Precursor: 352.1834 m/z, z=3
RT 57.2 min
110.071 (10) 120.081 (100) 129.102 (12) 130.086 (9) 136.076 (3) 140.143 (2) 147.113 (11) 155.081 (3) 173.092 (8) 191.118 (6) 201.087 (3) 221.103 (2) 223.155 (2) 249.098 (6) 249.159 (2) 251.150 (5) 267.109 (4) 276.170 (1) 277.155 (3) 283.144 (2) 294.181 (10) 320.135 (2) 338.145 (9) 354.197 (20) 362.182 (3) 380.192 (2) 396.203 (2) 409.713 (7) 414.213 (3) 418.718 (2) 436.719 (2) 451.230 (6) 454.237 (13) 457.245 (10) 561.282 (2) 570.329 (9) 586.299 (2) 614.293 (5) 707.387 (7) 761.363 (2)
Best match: FAEHLYFK
Match confidence: confident
Calculated mass: 1053.5284 Da; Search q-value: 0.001; Species: Phaffia rhodozyma; Measured neutral mass: 1053.528 Da; Specificity: one end was not made by the enzyme
Fragment assignments:
ion	m/z
y1	147.11
y2	294.18
y3	457.25
y4	570.33
y5	707.39
y5²⁺	354.20
y6²⁺	418.72
y7²⁺	454.24
b6	761.36
y1-H2O	129.10
y1-NH3	130.09
y2-H2O	276.17
y2-NH3	277.16
y6-H2O²⁺	409.71
a2	191.12
int. AE-CO	173.09
int. AE	201.09
int. HL-CO	223.16
int. EH-H2O	249.10
int. HL	251.15
int. EH	267.11
int. AEH-H2O	320.14
int. AEH	338.15
int. EHL-H2O	362.18
int. EHL	380.19
int. HLY	414.21
int. AEHL	451.23
int. HLYF	561.28
H immonium	110.07
F immonium	120.08
Y immonium	136.08

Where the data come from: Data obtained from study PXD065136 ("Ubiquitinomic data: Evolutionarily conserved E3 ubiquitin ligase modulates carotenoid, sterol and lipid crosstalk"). Sample species: Phaffia rhodozyma. The protein sample was treated with trypsin for digestion. The peptide ions were fragmented by HCD; the mass spectrometer was Q Exactive HF-X.